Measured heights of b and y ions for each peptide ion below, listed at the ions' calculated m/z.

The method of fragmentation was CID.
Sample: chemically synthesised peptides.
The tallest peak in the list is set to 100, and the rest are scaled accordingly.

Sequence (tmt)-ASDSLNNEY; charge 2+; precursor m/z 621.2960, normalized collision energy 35
(182.081, 11) y1
(311.124, 22) y2
(425.167, 22) y3
(503.266, 11) b3
(539.210, 78) y4
(590.298, 44) b4
(703.382, 100) b5
(817.425, 89) b6
(931.468, 67) b7
(1060.511, 67) b8

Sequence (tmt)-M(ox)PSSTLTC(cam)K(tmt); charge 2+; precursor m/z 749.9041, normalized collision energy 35
(376.276, 17) y1
(377.206, 29) b1
(426.247, 1) y5++
(469.763, 2) y6++
(474.258, 5) b2
(513.279, 1) y7++
(536.306, 11) y2
(561.290, 26) b3
(637.354, 17) y3
(648.322, 7) b4
(851.486, 8) y5
(862.454, 5) b6
(938.518, 10) y6
(963.502, 3) b7
(1025.550, 3) y7
(1122.603, 100) y8
(1123.532, 48) b8

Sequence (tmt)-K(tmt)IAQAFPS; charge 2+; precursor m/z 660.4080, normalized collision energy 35
(203.103, 2) y2
(350.171, 2) y3
(450.308, 8) b4++
(485.826, 34) b5++
(559.360, 100) b6++
(587.428, 1) b1
(607.887, 3) b7++
(771.549, 1) b3
(899.608, 2) b4
(970.645, 4) b5
(1117.713, 11) b6

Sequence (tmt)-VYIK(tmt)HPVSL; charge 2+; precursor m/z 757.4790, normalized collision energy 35
(329.239, 12) b1
(415.255, 8) y4
(481.826, 17) b4++
(492.302, 13) b2
(550.355, 72) b5++
(552.314, 5) y5
(593.363, 4) y8++
(598.881, 12) b6++
(605.386, 11) b3
(648.416, 100) b7++
(691.932, 20) b8++
(909.572, 16) y6
(962.644, 24) b4
(1022.656, 9) y7
(1099.703, 28) b5
(1185.719, 21) y8

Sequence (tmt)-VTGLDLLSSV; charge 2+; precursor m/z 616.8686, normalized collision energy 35
(205.118, 12) y2
(292.150, 28) y3
(329.239, 8) b1
(405.234, 8) y4
(430.286, 16) b2
(518.318, 4) y5
(600.392, 16) b4
(633.345, 4) y6
(715.419, 12) b5
(828.503, 48) b6
(904.499, 4) y9
(941.587, 100) b7
(1028.619, 40) b8

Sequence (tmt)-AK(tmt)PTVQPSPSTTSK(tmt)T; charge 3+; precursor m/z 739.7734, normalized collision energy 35
(301.207, 1) b1
(329.736, 4) b2++
(427.245, 1) y6++
(428.786, 9) b4++
(475.771, 13) y7++
(477.323, 5) y2
(478.321, 22) b5++
(519.287, 2) y8++
(542.350, 100) b6++
(564.355, 10) y3
(567.814, 8) y9++
(590.876, 5) b7++
(634.392, 46) b8++
(658.465, 9) b2
(665.403, 11) y4
(726.435, 1) b10++
(766.451, 9) y5
(776.959, 3) b11++
(780.428, 1) y13++
(827.482, 1) b12++
(853.483, 8) y6
(856.566, 3) b4
(870.998, 1) b13++
(950.536, 46) y7
(955.634, 13) b5
(959.057, 3) y14++
(1037.568, 8) y8
(1083.693, 32) b6
(1134.620, 46) y9
(1262.679, 2) y10
(1267.777, 7) b8
(1559.848, 2) y13

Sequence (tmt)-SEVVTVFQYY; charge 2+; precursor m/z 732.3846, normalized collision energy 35
(345.145, 25) y2
(473.203, 11) y3
(545.313, 8) b3
(620.271, 61) y4
(644.382, 31) b4
(719.340, 8) y5
(745.429, 8) b5
(820.388, 14) y6
(844.498, 100) b6
(919.456, 3) y7
(991.566, 22) b7
(1119.625, 39) b8

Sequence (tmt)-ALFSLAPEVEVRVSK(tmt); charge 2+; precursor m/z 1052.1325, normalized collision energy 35
(561.360, 11) b3
(562.376, 5) y3
(718.477, 2) y4
(761.476, 41) b5
(771.448, 1) b12++
(771.956, 4) y12++
(817.546, 34) y5
(832.513, 50) b6
(845.490, 1) y13++
(864.498, 1) b14++
(902.033, 5) y14++
(929.566, 1) b7
(946.588, 5) y6
(1045.657, 2) y7
(1058.608, 6) b8
(1157.677, 4) b9
(1174.699, 3) y8
(1271.752, 100) y9
(1286.719, 11) b10
(1342.789, 45) y10
(1385.788, 2) b11
(1455.873, 15) y11
(1541.889, 2) b12
(1542.905, 24) y12
(1640.957, 1) b13
(1689.974, 16) y13
(1727.989, 2) b14
(1803.058, 8) y14

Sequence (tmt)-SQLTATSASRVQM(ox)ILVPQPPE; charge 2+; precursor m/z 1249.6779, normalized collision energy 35
(567.277, 23) y5
(666.346, 4) y6
(730.430, 1) b5
(803.925, 1) b13++
(831.477, 1) b6
(860.467, 4) b14++
(884.967, 3) y16++
(917.009, 12) b15++
(918.509, 2) b7
(966.543, 36) b16++
(989.547, 1) b8
(1015.069, 14) b17++
(1076.578, 2) b9
(1079.099, 21) b18++
(1127.625, 3) b19++
(1167.608, 2) y10
(1176.151, 3) b20++
(1232.680, 3) b10
(1331.748, 2) b11
(1422.777, 1) y12
(1459.807, 2) b12
(1509.809, 1) y13
(1580.846, 1) y14
(1606.842, 1) b13
(1719.926, 6) b14
(1768.926, 3) y16
(1833.010, 12) b15
(1839.963, 1) y17
(1932.079, 100) b16

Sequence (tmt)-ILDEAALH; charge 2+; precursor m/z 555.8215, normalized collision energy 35
(156.077, 3) y1
(269.161, 10) y2
(340.198, 3) y3
(343.254, 3) b1
(411.235, 6) y4
(456.338, 3) b2
(540.278, 17) y5
(571.365, 24) b3
(655.305, 1) y6
(700.408, 13) b4
(768.389, 3) y7
(771.445, 14) b5
(842.482, 52) b6
(955.566, 100) b7

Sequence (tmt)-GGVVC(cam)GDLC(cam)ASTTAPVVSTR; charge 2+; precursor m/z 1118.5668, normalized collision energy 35
(344.213, 6) b2
(363.199, 4) y3
(443.282, 24) b3
(462.267, 3) y4
(542.350, 22) b4
(561.336, 1) y5
(658.388, 36) y6
(702.381, 10) b5
(729.425, 15) y7
(759.402, 5) b6
(830.473, 11) y8
(874.429, 100) b7
(931.521, 9) y9
(987.513, 15) b8
(1018.553, 19) y10
(1089.590, 14) y11
(1147.544, 14) b9
(1218.581, 12) b10
(1249.620, 19) y12
(1305.613, 9) b11
(1362.705, 92) y13
(1406.661, 5) b12
(1477.732, 7) y14
(1507.708, 11) b13
(1534.753, 27) y15
(1578.745, 28) b14
(1694.784, 29) y16
(1774.867, 6) b16
(1793.852, 17) y17
(1873.935, 7) b17
(1892.920, 2) y18
(1949.942, 3) y19
(1960.967, 1) b18

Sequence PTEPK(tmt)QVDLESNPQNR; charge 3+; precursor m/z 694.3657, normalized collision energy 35
(289.162, 1) y2
(328.150, 9) b3
(358.178, 1) y6++
(391.734, 4) b5++
(425.203, 1) b4
(455.763, 12) b6++
(505.298, 26) b7++
(514.273, 35) y4
(562.811, 35) b8++
(586.289, 3) y10++
(619.353, 13) b9++
(628.316, 18) y5
(650.318, 4) y11++
(683.874, 16) b10++
(715.348, 27) y6
(727.390, 5) b11++
(782.461, 4) b5
(784.412, 9) b12++
(828.947, 4) y12++
(844.391, 18) y7
(877.473, 100) y13++
(896.968, 1) b14++
(910.520, 5) b6
(941.995, 6) y14++
(953.989, 4) b15++
(957.475, 22) y8
(992.518, 8) y15++
(1009.588, 1) b7
(1072.502, 30) y9
(1124.615, 1) b8
(1171.570, 5) y10